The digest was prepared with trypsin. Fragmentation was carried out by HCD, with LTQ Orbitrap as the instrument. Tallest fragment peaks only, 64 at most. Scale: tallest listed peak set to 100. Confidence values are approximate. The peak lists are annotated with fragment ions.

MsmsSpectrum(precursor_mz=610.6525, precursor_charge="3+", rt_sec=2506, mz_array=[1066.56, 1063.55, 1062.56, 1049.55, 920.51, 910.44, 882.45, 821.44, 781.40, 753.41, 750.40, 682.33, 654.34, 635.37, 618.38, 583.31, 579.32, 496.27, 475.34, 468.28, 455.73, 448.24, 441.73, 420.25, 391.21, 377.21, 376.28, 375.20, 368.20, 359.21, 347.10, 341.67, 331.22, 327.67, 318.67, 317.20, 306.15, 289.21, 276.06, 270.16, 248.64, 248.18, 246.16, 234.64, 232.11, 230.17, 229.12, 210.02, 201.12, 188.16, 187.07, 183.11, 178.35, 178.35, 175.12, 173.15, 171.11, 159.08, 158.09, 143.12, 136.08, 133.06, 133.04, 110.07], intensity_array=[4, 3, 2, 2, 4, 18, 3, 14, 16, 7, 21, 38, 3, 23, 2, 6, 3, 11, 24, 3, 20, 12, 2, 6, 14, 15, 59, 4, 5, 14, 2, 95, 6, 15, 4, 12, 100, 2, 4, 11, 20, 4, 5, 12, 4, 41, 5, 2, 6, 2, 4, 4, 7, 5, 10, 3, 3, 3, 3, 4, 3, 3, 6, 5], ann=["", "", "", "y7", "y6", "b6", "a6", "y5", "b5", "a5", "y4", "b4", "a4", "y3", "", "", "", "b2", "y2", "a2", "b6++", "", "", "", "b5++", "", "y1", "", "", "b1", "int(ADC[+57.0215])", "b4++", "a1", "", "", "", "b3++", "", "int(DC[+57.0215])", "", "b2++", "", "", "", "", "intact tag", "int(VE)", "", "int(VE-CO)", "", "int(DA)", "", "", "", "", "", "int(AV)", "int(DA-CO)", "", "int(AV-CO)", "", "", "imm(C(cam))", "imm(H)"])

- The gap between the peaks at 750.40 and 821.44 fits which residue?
  Gap of 71.04 observed, consistent with residue mass 71.04 for alanine (A).

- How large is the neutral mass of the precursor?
  In daltons, 1828.936, from (m/z − 1.00728) × 3.

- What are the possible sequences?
  [+229.1629]-EHDAVEVADC[+57.0215]VK[+229.1629]
Confidence in the match: confident, 99%
Next best: none in contention

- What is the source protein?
  Centriolar coiled-coil protein of 110 kDa (CCP110, O43303, Homo sapiens), residues 264 to 275.

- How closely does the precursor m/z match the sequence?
  The expected m/z is 610.6538, making the error -2.1 ppm.

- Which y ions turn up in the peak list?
  y1, y2, y3, y4, y5, y6 and y7.

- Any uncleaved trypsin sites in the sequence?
  No missed cleavages.